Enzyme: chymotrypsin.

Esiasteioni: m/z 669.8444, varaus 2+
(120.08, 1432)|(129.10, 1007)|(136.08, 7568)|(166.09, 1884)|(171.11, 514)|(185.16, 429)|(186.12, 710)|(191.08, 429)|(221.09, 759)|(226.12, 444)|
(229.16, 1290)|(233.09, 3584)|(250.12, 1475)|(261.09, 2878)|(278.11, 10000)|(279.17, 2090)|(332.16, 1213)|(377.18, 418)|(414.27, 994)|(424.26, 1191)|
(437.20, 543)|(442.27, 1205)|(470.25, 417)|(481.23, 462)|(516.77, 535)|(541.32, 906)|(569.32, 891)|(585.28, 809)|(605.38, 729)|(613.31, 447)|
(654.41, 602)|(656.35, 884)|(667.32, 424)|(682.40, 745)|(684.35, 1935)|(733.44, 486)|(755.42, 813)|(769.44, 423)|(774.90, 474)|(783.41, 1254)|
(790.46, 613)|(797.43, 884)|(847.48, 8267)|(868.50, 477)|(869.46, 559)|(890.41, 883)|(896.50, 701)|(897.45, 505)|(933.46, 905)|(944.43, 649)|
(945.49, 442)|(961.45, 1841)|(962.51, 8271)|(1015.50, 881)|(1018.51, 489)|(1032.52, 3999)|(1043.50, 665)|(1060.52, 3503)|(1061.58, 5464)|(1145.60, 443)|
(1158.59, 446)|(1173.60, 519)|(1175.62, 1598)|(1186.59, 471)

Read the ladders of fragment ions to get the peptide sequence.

For the precursor at m/z 669.8444 in charge state 2+, the neutral mass is 1337.674 Da.

Here is the y series, read from the C-terminus and starting from water plus a proton (19.018):
y1 166.09: +147.07 = F
y2 279.17: +113.08 = L/I
y ion 605.38: +326.21 = residues not identified by this step
y ion 733.44: +128.06 = Q
y ion 790.46: +57.02 = G
y ion 847.48: +57.02 = G
y ion 962.51: +115.03 = D
y ion 1061.58: +99.07 = V
y ion 1175.62: +114.04 = N
Step from the last y ion to MH+: 163.06 = Y

b series, read from the N-terminus, beginning at a proton (1.007):
b2 278.11: +277.10 = a gap that could be N + Y
b3 377.18: +99.07 = V
b ion 890.41: +513.23 = residues not identified by this step
b ion 961.45: +71.04 = A
b ion 1060.52: +99.07 = V
b ion 1173.60: +113.08 = L/I
The gap from the last b ion to the whole peptide (MH+, less water) is 147.07, which corresponds to F

b 890.41 plus y 605.38 differs from the neutral mass plus two protons by 156.10 = R

YNVDGGQRAVIF matches; calculated mass 1337.673 Da. The steps do not tell L from I, so the letters chosen there are not shown by the ladders.

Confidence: 0.99
Ion assignments: 120.08 imm. F; 136.08 imm. Y; 166.09 y1; 171.11 internal-AV; 250.12 a2; 261.09 b2-NH3; 278.11 b2; 279.17 y2; 377.18 b3; 437.20 b8-NH3++; 481.23 b9++; 605.38 y5; 733.44 y6; 790.46 y7; 847.48 y8; 890.41 b8; 933.46 a9; 944.43 b9-NH3; 945.49 y9-NH3; 961.45 b9; 962.51 y9; 1032.52 a10; 1043.50 b10-NH3; 1060.52 b10; 1061.58 y10; 1145.60 a11; 1158.59 y11-NH3; 1173.60 b11; 1175.62 y11